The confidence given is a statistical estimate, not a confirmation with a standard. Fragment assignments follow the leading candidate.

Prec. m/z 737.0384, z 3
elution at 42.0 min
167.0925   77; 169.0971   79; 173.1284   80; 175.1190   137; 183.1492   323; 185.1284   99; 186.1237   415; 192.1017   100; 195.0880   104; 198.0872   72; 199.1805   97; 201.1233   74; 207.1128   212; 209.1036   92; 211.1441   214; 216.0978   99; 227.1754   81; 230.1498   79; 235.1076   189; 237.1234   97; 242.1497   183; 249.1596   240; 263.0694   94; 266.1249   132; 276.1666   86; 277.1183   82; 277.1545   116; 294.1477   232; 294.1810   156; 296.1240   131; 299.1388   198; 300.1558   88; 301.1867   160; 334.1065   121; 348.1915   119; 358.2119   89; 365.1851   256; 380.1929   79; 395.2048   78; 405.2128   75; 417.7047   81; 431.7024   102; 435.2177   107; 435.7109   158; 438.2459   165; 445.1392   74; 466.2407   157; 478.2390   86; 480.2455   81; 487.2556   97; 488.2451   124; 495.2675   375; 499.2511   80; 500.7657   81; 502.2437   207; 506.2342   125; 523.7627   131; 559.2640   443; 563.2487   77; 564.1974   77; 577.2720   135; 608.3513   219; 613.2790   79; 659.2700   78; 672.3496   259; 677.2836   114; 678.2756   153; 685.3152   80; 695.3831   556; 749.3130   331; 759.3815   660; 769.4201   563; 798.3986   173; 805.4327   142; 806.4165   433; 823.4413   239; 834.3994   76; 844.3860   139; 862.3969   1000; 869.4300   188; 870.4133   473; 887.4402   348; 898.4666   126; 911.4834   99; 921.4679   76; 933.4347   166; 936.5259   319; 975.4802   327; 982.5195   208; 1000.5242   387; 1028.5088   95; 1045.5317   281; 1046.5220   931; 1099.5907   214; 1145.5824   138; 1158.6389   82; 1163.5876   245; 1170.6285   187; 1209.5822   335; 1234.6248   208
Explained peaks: internal GH-CO 167.0925 | b2-NH3 169.0971 | internal SL-CO 173.1284 | internal AL 185.1284 | b2 186.1237 | internal GH 195.0880 | internal QS-H2O 198.0872 | internal LI-CO 199.1805 | internal SL 201.1233 | internal AY-CO 207.1128 | internal HA 209.1036 | internal QS 216.0978 | internal LI 227.1754 | y2-CH4SO 230.1498 | internal AY 235.1076 | internal LQ 242.1497 | internal YL-CO 249.1596 | internal M[Oxidation]D 263.0694 | internal GHA 266.1249 | y2-NH3 277.1183 | internal YL 277.1545 | y2 294.1477 | internal DAL 300.1558 | y3-CH4SO 301.1867 | internal M[Oxidation]DA 334.1065 | internal IAY 348.1915 | y3 365.1851 | y7^2 380.1929 | internal SLGH 395.2048 | internal YLQ 405.2128 | b8^2 431.7024 | y8-H2O^2 435.2177 | y8-NH3^2 435.7109 | y4-CH4SO 438.2459 | b9^2 488.2451 | y5-CH4SO 495.2675 | b5-CH4SO 499.2511 | y9^2 500.7657 | y4 502.2437 | b10^2 523.7627 | y5 559.2640 | b5 563.2487 | y6-CH4SO 608.3513 | y6 672.3496 | b6 678.2756 | b7-CH4SO 685.3152 | y7-CH4SO 695.3831 | b7 749.3130 | y7 759.3815 | b8-CH4SO 798.3986 | y8-CH4SO 823.4413 | a8 834.3994 | b8-H2O 844.3860 | b8 862.3969 | y8-H2O 869.4300 | y8-NH3 870.4133 | y8 887.4402 | b9-CH4SO 911.4834 | y9-CH4SO 936.5259 | b9 975.4802 | y9-H2O 982.5195 | y9 1000.5242 | b10-H2O 1028.5088 | b10 1046.5220 | y10-CH4SO 1099.5907 | y10-H2O 1145.5824 | y10 1163.5876 | y11-CH4SO 1170.6285 | b11 1209.5822 | y11 1234.6248
Suggested sequence: GKTEM[Oxidation]DALIAYLQSLGHAM[Oxidation]K (prob. 99%)
PTMs: oxidation on M5 and oxidation on M19
Chemical formula: C95H157N25O31S2
Intensity explained: 76%
Backbone bonds with an ion: 15 of 19
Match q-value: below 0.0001
Protein match: Mono-heme cytochrome c (fixO, B6ELT1)
Position in protein: 184-203
Precursor neutral mass: 2208.093 Da

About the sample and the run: Sample origin: Aliivibrio salmonicida LFI1238. Sample details: strain: LFI1238; medium: minimal medium with 1% beta-chitin as sole carbon source; time: mid-exponential phase. Proteins were cut into peptides with trypsin. Acquired on Q Exactive with HCD.